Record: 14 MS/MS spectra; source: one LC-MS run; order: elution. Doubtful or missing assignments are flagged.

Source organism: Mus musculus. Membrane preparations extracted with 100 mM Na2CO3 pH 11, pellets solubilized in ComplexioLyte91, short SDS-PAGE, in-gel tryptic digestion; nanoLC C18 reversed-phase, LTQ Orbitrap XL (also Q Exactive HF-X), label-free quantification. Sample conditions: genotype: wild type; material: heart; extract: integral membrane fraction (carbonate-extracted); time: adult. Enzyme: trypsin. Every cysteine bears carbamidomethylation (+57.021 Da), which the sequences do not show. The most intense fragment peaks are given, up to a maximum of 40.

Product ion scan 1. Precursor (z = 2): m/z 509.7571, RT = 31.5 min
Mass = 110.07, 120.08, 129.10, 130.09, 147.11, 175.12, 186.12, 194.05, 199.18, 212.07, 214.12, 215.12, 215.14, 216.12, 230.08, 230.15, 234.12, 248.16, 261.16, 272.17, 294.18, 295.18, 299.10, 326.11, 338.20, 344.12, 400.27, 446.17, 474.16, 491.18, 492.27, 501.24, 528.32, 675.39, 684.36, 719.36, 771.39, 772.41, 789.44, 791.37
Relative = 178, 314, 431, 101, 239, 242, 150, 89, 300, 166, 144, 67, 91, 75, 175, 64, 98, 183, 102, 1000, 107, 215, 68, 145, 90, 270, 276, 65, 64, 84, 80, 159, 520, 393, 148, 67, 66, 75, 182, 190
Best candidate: (+27.99)-SNNFQKPR [leaning, 80%]; S(+27.99)NNFQKPR [doubtful, 5%]
Too few site-determining ions to place the modification firmly.
Precursor neutral mass: 1017.500 Da
Matched peaks (best match): 175.12: y1, 272.17: y2, 400.27: y3, 528.32: y4, 675.39: y5, 338.20: y5 2+, 789.44: y6, 230.08: b2, 344.12: b3, 491.18: b4, 772.41: y6-NH3, 212.07: b2-H2O, 326.11: b3-H2O, 474.16: b4-NH3, 501.24: precursor-NH3 2+, 120.08: imm F

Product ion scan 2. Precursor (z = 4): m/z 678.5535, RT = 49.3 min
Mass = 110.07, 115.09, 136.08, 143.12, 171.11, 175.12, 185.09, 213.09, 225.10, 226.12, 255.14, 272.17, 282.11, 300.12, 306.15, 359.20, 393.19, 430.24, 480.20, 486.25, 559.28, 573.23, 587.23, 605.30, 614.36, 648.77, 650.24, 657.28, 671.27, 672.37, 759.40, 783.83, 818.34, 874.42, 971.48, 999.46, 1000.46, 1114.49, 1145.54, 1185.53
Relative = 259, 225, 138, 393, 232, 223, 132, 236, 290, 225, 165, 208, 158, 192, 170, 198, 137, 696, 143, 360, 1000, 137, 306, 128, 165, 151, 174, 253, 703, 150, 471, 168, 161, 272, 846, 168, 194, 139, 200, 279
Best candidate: APHSPESPGHS(+27.99)DNPQSSPDSLEASPR [tentative, 40%]; APHSPES(+27.99)PGHSDNPQSSPDSLEASPR [tentative, 40%]
Too few site-determining ions to place the modification firmly.
Precursor neutral mass: 2710.185 Da
Matched peaks (best match): 175.12: y1, 272.17: y2, 359.20: y3, 430.24: y4, 559.28: y5, 672.37: y6, 759.40: y7, 874.42: y8, 971.48: y9, 486.25: y9 2+, 1145.54: y11, 306.15: b3, 393.19: b4, 671.27: b13 2+, 480.20: b14 3+, 783.83: b15 2+, 255.14: y2-NH3, 818.34: b16-H2O 2+, 185.09: internal-SP, 213.09: internal-PD, 225.10: internal-HS, 226.12: internal-PQ, 282.11: internal-SPD-H2O, 300.12: internal-SPD, 110.07: imm H

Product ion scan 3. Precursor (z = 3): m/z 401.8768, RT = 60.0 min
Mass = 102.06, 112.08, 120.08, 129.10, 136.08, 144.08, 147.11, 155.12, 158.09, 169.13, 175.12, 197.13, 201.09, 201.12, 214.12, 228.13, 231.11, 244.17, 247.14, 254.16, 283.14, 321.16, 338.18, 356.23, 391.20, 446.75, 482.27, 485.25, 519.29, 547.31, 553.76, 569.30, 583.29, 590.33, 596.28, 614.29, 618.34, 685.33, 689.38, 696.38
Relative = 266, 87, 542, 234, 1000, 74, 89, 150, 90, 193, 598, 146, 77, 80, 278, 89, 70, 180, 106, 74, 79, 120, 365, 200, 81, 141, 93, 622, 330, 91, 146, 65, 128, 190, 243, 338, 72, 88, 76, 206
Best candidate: KK(+27.99)AYAEFYR [leaning, 75%]; K(+27.99)KAYAEFYR [doubtful, 10%]
Too few site-determining ions to place the modification firmly.
Precursor neutral mass: 1202.609 Da
Matched peaks (best match): 175.12: y1, 338.18: y2, 485.25: y3, 614.29: y4, 685.33: y5, 356.23: b3, 519.29: b4, 590.33: b5, 158.09: y1-NH3, 321.16: y2-NH3, 596.28: y4-H2O, 201.09: internal-AE, 228.13: internal-K(+27.99)A, 391.20: internal-K(+27.99)AY, 102.06: imm E, 120.08: imm F, 136.08: imm Y

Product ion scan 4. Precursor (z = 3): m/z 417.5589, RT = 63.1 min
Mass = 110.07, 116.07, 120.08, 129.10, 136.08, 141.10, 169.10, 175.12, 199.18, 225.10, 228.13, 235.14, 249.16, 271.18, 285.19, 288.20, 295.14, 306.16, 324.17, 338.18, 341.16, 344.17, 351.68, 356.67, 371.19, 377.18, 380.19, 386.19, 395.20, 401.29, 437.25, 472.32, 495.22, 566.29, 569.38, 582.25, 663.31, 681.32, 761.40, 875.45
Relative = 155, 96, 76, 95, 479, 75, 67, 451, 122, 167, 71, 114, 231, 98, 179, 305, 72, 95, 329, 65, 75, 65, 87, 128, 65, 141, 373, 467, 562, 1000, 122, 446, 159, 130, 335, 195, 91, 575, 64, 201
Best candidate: VYINLDKETK(+27.99) [doubtful, 25%]; VYINLDKET(+27.99)K [doubtful, 10%]
Too few site-determining ions to place the modification firmly.
Precursor neutral mass: 1249.655 Da
Matched peaks (best match): 761.40: y6, 875.45: y7, 235.14: a2, 136.08: imm Y

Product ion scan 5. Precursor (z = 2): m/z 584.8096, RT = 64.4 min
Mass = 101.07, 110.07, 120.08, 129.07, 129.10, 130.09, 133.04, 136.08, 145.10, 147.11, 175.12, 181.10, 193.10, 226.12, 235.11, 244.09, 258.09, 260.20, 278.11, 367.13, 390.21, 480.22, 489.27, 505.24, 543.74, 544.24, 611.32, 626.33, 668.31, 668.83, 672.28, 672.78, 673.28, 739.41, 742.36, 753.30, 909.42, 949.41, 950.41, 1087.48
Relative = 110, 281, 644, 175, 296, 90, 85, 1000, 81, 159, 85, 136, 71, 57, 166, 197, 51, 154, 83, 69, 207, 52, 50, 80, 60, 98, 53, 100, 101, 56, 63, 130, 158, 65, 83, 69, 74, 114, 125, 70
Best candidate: K(+27.99)SWLHNDLK [tentative, 45%]; KS(+27.99)WLHNDLK [tentative, 45%]
Too few site-determining ions to place the modification firmly.
Precursor neutral mass: 1167.605 Da
Matched peaks (best match): 147.11: y1, 260.20: y2, 489.27: y4, 626.33: y5, 739.41: y6, 909.42: b7, 130.09: y1-NH3, 226.12: b2-H2O, 129.10: a1, 367.13: internal-HND, 480.22: internal-LHND, 110.07: imm H

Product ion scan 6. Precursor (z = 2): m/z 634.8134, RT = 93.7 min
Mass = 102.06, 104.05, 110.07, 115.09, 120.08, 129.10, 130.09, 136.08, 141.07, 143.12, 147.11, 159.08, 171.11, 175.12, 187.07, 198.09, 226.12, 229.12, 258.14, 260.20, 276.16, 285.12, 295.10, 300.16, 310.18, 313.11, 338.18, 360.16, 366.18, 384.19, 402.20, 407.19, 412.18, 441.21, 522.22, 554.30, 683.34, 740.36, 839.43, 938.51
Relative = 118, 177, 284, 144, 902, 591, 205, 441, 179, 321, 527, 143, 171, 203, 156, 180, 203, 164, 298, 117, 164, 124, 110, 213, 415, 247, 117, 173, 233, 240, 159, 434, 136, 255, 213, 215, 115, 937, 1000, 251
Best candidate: GTGS(+27.99)VVGELMYK [fairly confident, 85%]
Mods: formylation on S4
Calculated mass: 1267.6118 Da
Intensity explained: 58%
Precursor neutral mass: 1267.612 Da
Order not fixed by the main ion series: G1-T2, G3-S4
Matched peaks: 147.11: y1, 310.18: y2, 441.21: y3, 554.30: y4, 683.34: y5, 740.36: y6, 839.43: y7, 938.51: y8, 159.08: b2, 129.10: y1-H2O, 130.09: y1-NH3, 141.07: b2-H2O, 198.09: b3-H2O, 313.11: b4-H2O, 412.18: b5-H2O, 187.07: internal-GE, 300.16: internal-GEL, 102.06: imm E, 104.05: imm M, 136.08: imm Y

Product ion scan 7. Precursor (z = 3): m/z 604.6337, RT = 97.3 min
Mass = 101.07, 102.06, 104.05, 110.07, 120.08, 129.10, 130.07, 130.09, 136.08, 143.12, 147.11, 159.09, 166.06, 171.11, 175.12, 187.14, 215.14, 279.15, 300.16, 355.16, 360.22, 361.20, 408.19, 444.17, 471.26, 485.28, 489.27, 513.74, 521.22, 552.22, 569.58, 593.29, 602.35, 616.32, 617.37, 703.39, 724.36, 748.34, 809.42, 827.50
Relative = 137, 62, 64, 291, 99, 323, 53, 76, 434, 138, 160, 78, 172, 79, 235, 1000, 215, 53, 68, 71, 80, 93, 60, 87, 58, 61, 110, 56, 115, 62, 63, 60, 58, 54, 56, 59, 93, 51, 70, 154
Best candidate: TITLEVEPSDTIENVK plus an aluminium ion in place of three protons (+23.958 Da), site not determined [tentative, 40%]
Precursor neutral mass: 1810.879 Da
Matched peaks: 147.11: y1, 360.22: y3, 489.27: y4, 602.35: y5, 703.39: y6, 215.14: b2, 129.10: y1-H2O, 130.09: y1-NH3, 471.26: y4-H2O, 187.14: a2, 102.06: imm E

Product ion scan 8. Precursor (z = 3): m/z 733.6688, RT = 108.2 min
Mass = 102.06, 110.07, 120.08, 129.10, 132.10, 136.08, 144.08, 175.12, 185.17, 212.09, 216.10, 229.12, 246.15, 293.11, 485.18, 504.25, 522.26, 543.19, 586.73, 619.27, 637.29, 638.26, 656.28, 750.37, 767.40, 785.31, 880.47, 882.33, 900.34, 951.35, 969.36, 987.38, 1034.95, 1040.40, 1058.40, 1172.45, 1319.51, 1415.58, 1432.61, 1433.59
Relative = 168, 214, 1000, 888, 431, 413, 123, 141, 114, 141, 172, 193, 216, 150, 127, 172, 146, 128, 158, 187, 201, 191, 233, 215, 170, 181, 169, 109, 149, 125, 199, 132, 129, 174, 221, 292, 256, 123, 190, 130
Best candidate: EEM(+15.99)HLEDSANFIKYETNL [fairly confident, 95%]; EEMH(+15.99)LEDSANFIKYETNL [doubtful, 5%]
Too few site-determining ions to place the modification firmly.
Mods: oxidation on M3
Calculated mass: 2197.9838 Da
Intensity explained: 73%
Precursor neutral mass: 2197.985 Da
Order not fixed by the main ion series: E1-H4, K13-T16
Matched peaks (best match): 132.10: y1, 246.15: y2, 767.40: y6, 880.47: y7, 543.19: b4, 656.28: b5, 785.31: b6, 900.34: b7, 987.38: b8, 1058.40: b9, 1172.45: b10, 586.73: b10 2+, 1319.51: b11, 1432.61: b12, 229.12: y2-NH3, 750.37: y6-NH3, 638.26: b5-H2O, 882.33: b7-H2O, 969.36: b8-H2O, 485.18: b8-H2O 2+, 1040.40: b9-H2O, 1415.58: b12-NH3, 102.06: a1, 216.10: internal-TN, 293.11: internal-YE, 522.26: internal-KYET, 110.07: imm H, 120.08: imm F, 136.08: imm Y

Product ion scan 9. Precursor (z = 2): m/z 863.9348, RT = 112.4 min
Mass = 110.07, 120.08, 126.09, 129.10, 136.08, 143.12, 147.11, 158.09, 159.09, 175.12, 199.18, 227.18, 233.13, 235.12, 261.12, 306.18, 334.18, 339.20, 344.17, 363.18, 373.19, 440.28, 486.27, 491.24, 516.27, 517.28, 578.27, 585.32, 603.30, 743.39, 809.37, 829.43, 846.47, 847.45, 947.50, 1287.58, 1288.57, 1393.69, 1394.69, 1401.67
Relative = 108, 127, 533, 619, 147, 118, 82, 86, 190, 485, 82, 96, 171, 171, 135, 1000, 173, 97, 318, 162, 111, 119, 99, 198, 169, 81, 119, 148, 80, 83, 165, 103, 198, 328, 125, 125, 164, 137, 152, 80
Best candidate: (+27.99)-GLKLTFDSSFSPNTGK [doubtful, 30%]; GLK(+27.99)LTFDSSFSPNTGK [doubtful, 5%]
Too few site-determining ions to place the modification firmly.
Precursor neutral mass: 1725.855 Da
Matched peaks (best match): 147.11: y1, 516.27: y5, 603.30: y6, 1287.58: y12, 440.28: b4, 129.10: y1-H2O, 120.08: imm F

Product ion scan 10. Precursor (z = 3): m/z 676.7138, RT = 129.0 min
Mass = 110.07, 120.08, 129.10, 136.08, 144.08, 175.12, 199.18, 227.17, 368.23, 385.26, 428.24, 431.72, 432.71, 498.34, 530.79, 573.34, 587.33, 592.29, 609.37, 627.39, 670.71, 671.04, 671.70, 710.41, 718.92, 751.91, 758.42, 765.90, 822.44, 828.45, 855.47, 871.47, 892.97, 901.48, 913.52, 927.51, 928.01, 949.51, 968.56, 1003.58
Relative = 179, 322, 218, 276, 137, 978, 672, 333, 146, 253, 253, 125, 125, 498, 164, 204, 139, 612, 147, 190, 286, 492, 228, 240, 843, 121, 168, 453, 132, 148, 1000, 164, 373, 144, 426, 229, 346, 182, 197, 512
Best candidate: LLEVDNRVVLPMELPIR plus a sodium ion in place of a proton (+21.982 Da), site not determined [fairly confident, 90%]
Precursor neutral mass: 2027.120 Da
Matched peaks: 175.12: y1, 385.26: y3, 498.34: y4, 627.39: y5, 758.42: y6, 855.47: y7, 428.24: y7 2+, 968.56: y8, 718.92: y12 2+, 901.48: y15 2+, 227.17: b2, 592.29: b5, 431.72: b7 2+, 530.79: b9 2+, 587.33: b10 2+, 765.90: b13 2+, 822.44: b14 2+, 927.51: b16 2+, 368.23: y3-NH3, 609.37: y5-H2O, 710.41: y12-NH3 2+, 828.45: y14-NH3 2+, 892.97: y15-NH3 2+, 949.51: y16-NH3 2+, 199.18: a2, 670.71: precursor-H2O 3+, 671.04: precursor-NH3 3+, 928.01: b16 2+ 13C

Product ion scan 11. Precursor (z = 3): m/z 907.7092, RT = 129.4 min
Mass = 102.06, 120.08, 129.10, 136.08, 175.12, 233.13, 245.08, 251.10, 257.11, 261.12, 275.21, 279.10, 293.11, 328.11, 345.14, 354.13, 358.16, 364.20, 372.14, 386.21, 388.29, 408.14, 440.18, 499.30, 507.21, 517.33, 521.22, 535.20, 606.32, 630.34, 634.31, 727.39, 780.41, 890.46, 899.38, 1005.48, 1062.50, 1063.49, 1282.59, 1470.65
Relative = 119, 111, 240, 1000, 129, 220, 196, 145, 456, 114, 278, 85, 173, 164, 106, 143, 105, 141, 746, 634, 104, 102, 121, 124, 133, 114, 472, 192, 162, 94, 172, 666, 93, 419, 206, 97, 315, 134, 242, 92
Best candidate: (+27.99)-VEDYEPYPDDGMGYGDYPMLPNR [fairly confident, 85%]
Mods: formylation on the N-terminus
Calculated mass: 2720.1047 Da
Intensity explained: 72%
Precursor neutral mass: 2720.106 Da
Order not fixed by the main ion series: V1-E2, E5-Y7, P8-D10, G11-M12, G13-Y14, D16-Y17, P21-N22
Matched peaks: 175.12: y1, 386.21: y3, 499.30: y4, 630.34: y5, 727.39: y6, 364.20: y6 2+, 1005.48: y8, 1062.50: y9, 1282.59: y11, 1470.65: y13, 899.38: y16 2+, 257.11: b2, 372.14: b3, 535.20: b4, 354.13: b3-H2O, 507.21: a4, 233.13: internal-PY-CO, 245.08: internal-ED, 251.10: internal-DY-CO, 261.12: internal-PY, 279.10: internal-DY, 293.11: internal-YE, 328.11: internal-PDD, 408.14: internal-EDY, 102.06: imm E, 136.08: imm Y

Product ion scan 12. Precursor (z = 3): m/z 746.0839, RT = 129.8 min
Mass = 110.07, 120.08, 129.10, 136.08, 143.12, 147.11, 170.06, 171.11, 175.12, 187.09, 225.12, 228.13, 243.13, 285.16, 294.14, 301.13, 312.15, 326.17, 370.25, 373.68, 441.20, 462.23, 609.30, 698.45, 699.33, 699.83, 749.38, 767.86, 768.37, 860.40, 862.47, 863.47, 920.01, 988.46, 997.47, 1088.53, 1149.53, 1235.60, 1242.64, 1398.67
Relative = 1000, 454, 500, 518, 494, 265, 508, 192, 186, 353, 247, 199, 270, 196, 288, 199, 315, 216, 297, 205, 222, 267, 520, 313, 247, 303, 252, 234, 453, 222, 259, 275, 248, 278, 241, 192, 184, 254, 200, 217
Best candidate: GLGGIISCGTTHTALVPLDLIK [fairly confident, 90%]
Mods: only the fixed ones
Calculated mass: 2235.2297 Da
Intensity explained: 32%
Precursor neutral mass: 2235.230 Da
Order not fixed by the main ion series: G1-L2, S7-V16, P17-I21
Matched peaks: 147.11: y1, 698.45: y6, 863.47: y16 2+, 920.01: y17 2+, 171.11: b2, 228.13: b3, 285.16: b4, 129.10: y1-H2O, 143.12: a2, 326.17: internal-PLD, 110.07: imm H

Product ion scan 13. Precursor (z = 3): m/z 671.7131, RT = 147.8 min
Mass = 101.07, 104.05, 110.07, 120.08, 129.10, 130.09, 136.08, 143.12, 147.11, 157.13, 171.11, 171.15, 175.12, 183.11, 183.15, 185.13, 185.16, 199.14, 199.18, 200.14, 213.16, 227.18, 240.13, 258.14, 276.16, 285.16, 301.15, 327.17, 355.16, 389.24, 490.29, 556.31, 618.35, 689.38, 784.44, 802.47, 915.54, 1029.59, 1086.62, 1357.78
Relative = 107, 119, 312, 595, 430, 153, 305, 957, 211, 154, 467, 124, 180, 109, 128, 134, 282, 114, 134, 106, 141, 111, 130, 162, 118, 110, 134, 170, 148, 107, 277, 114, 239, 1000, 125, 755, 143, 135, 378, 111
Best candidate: AVSS(+27.99)GILSALGNLLAQTIEK [tentative, 55%]; AVSSGILS(+27.99)ALGNLLAQTIEK [doubtful, 15%]; AVS(+27.99)SGILSALGNLLAQTIEK [doubtful, 15%]
Too few site-determining ions to place the modification firmly.
Precursor neutral mass: 2012.117 Da
Matched peaks (best match): 147.11: y1, 276.16: y2, 389.24: y3, 490.29: y4, 618.35: y5, 689.38: y6, 802.47: y7, 915.54: y8, 1029.59: y9, 1086.62: y10, 1357.78: y13, 171.11: b2, 258.14: b3, 129.10: y1-H2O, 130.09: y1-NH3, 240.13: b3-H2O, 355.16: b4-H2O, 143.12: a2, 157.13: internal-AL-CO, 185.13: internal-AL, 199.18: internal-IL-CO, 227.18: internal-IL, 285.16: internal-LGN, 301.15: internal-AQT, 101.07: imm Q

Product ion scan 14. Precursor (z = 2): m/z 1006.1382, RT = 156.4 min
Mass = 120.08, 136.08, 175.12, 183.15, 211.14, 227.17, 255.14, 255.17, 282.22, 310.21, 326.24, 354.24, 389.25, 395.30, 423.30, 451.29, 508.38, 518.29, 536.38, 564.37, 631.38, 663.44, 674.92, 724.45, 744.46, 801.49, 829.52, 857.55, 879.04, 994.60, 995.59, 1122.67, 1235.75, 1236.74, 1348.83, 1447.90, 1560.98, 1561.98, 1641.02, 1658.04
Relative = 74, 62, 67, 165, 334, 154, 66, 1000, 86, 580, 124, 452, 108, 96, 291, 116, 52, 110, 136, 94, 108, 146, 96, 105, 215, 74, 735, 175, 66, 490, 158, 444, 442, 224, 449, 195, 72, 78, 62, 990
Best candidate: (+27.99)-LLVPLVLLQHLLLELTR [fairly confident, 85%]
Mods: formylation on the N-terminus
Calculated mass: 2010.2605 Da
Intensity explained: 91%
Precursor neutral mass: 2010.262 Da
Order not fixed by the main ion series: L1-L2, L15-T16
Matched peaks: 175.12: y1, 389.25: y3, 518.29: y4, 631.38: y5, 744.46: y6, 857.55: y7, 994.60: y8, 1122.67: y9, 1235.75: y10, 1348.83: y11, 674.92: y11 2+, 1447.90: y12, 724.45: y12 2+, 1560.98: y13, 1658.04: y14, 829.52: y14 2+, 879.04: y15 2+, 255.17: b2, 354.24: b3, 451.29: b4, 564.37: b5, 663.44: b6, 1641.02: y14-NH3, 227.17: a2, 326.24: a3, 423.30: a4, 536.38: a5, 183.15: internal-PL-CO, 211.14: internal-PL, 310.21: internal-LVP, 1561.98: y13 13C